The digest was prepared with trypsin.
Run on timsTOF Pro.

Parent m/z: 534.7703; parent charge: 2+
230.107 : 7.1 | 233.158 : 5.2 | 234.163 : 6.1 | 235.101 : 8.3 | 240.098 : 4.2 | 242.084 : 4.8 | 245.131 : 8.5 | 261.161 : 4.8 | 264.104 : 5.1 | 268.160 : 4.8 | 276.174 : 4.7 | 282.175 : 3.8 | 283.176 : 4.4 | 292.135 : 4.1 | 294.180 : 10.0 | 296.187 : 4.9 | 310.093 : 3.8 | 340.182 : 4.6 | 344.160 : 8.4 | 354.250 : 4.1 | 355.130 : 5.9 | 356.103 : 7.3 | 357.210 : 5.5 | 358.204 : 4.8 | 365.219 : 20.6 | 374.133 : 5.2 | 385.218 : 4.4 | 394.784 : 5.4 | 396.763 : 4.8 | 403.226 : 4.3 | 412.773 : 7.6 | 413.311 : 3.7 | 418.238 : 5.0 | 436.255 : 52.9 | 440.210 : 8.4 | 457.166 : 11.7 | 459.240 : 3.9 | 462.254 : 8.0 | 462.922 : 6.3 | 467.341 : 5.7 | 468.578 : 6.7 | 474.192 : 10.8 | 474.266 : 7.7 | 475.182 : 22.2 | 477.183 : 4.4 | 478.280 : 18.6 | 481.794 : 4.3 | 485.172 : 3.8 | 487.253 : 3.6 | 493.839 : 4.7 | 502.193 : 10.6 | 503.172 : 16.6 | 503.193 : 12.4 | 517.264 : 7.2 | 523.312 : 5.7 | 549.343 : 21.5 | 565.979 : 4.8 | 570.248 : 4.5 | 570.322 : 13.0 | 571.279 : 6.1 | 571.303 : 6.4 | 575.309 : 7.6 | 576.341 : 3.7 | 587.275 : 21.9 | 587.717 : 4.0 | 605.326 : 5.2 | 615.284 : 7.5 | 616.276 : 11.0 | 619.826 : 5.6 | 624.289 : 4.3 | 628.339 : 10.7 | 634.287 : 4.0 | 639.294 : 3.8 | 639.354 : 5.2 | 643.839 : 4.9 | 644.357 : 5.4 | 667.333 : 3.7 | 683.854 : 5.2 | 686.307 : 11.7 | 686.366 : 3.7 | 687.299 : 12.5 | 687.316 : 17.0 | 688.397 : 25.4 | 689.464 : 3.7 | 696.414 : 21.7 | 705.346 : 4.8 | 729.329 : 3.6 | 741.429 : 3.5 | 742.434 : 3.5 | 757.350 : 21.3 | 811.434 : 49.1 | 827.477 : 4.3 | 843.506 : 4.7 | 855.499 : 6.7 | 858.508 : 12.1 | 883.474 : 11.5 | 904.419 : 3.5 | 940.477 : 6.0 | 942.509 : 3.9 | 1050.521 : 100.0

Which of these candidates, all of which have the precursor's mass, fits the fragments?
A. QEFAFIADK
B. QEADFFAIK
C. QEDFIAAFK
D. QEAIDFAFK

QEDFIAAFK, candidate C. Matched b and y ions per candidate: 2 for A, 2 for B, 7 for C and 4 for D.

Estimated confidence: secure
Assigned peaks:
m/z 436.255: y4+
m/z 811.434: y7+
m/z 696.414: y6+
m/z 549.343: y5+
m/z 757.350: b7-H2O+
m/z 365.219: y3+
m/z 503.172: b4-NH3+
m/z 687.299: b6-NH3+
m/z 686.307: b6-H2O+
m/z 502.193: b4-H2O+
m/z 294.180: y2+
m/z 615.284: b5-H2O+
m/z 356.103: b3-NH3+
m/z 940.477: y8+
m/z 355.130: b3-H2O+
m/z 240.098: b2-H2O+
m/z 904.419: b8-H2O+